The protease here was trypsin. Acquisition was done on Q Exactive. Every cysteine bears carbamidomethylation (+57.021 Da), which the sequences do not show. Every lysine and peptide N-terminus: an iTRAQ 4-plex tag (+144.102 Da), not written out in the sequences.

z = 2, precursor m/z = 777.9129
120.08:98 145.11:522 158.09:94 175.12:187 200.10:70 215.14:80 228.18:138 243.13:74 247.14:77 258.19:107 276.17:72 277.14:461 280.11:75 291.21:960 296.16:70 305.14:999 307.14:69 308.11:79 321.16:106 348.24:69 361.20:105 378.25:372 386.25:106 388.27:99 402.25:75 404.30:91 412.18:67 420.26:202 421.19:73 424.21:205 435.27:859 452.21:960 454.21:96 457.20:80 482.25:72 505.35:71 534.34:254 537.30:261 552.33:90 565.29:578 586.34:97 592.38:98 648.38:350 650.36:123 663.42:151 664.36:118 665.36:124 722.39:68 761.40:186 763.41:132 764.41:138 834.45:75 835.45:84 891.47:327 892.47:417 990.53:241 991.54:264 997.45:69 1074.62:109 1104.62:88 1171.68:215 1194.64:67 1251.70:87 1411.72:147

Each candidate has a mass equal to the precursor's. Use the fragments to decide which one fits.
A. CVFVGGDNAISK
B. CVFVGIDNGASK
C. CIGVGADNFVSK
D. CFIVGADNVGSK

Option D. Matched b and y ions per candidate: 3 for A, 3 for B, 3 for C and 13 for D.

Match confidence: 0.99
Peaks accounted for: 120.08 -> immonium F, 145.11 -> intact tag, 277.14 -> a1, 291.21 -> y1, 305.14 -> b1, 378.25 -> y2, 424.21 -> a2, 435.27 -> y3, 452.21 -> b2, 534.34 -> y4, 537.30 -> a3, 565.29 -> b3, 648.38 -> y5, 664.36 -> b4, 763.41 -> y6, 834.45 -> y7, 891.47 -> y8, 990.53 -> y9, 991.54 -> y9 iso1